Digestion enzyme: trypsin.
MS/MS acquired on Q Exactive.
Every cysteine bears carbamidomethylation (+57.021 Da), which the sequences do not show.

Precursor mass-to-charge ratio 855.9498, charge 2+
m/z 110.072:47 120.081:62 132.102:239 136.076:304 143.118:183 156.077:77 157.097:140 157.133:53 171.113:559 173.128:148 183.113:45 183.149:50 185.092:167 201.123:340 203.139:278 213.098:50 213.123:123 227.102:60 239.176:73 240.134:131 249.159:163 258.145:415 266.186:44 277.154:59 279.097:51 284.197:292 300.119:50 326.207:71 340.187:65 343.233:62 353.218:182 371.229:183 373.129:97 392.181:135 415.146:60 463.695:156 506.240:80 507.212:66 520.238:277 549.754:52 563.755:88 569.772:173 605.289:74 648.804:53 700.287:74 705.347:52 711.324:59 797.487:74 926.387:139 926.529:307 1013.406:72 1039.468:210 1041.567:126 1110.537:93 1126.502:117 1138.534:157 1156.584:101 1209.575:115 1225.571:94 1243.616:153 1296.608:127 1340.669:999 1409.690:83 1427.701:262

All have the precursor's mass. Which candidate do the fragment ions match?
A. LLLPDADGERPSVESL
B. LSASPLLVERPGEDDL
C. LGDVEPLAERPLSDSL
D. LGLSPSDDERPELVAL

The answer is D, LGLSPSDDERPELVAL. Matching b and y ions: 1 for A, 2 for B, 2 for C and 16 for D.

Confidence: near certain, 99%
Fragment annotation: 132.102 (y1) | 203.139 (y2) | 797.487 (y7) | 926.529 (y8) | 1041.567 (y9) | 1156.584 (y10) | 1243.616 (y11) | 1340.669 (y12) | 1427.701 (y13) | 171.113 (b2) | 284.197 (b3) | 371.229 (b4) | 1296.608 (b12) | 648.804 (b12(2+)) | 1409.690 (b13) | 705.347 (b13(2+)) | 266.186 (b3-H2O) | 353.218 (b4-H2O) | 143.118 (a2) | 343.233 (a4) | 157.097 (int SP-CO) | 173.128 (int LS-CO) | 183.113 (int LS-H2O) | 185.092 (int SP) | 201.123 (int LS) | 227.102 (int PE) | 240.134 (int GLS-H2O) | 258.145 (int GLS) | 300.119 (int PSD) | 340.187 (int PEL) | 415.146 (int PSDD) | 700.287 (int PSDDER)